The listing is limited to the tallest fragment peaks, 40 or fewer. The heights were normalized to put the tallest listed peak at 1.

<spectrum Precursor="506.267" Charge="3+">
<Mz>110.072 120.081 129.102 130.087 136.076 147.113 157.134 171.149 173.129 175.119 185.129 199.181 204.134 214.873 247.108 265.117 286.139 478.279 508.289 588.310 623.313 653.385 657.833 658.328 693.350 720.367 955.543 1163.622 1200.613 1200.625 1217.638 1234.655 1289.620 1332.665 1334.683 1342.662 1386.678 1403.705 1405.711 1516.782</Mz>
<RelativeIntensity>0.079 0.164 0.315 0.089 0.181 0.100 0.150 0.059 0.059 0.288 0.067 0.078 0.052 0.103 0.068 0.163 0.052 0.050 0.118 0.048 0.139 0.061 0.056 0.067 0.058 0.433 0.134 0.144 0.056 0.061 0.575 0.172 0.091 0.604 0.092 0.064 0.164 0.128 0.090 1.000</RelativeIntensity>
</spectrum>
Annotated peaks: 175.119 (y1 +R), 955.543 (y7), 478.279 (y7 2+), 1217.638 (y9 +FD), 1332.665 (y10 +N[Deamidated]), 1403.705 (y11 +A), 185.129 (b2 +IA), 1200.613 (y9-NH3), 657.833 (y10-H2O 2+), 658.328 (y10-NH3 2+), 1386.678 (y11-NH3), 693.350 (y11-H2O 2+), 157.134 (a2), 1516.782 (precursor), 120.081 (F immonium)
Putative IDs:
1. IAN[Deamidated]FDRERIPER, probability 0.65
Neutral mass: 1515.779 Da

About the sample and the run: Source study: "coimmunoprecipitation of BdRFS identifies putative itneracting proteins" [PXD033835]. The sample derives from Brachypodium distachyon. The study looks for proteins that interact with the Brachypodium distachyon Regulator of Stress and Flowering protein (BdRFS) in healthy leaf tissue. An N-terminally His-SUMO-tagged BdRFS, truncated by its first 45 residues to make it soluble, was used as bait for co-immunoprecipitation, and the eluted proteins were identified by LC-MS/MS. Experimental condition: material: leaf; health: healthy; extract: co-immunoprecipitation eluate, in-gel trypsin digest. Digestion of the proteins employed trypsin. The instrument in this experiment was Q Exactive HF. Fragment peaks have been charge-reduced to 1+ wherever their charge could be determined.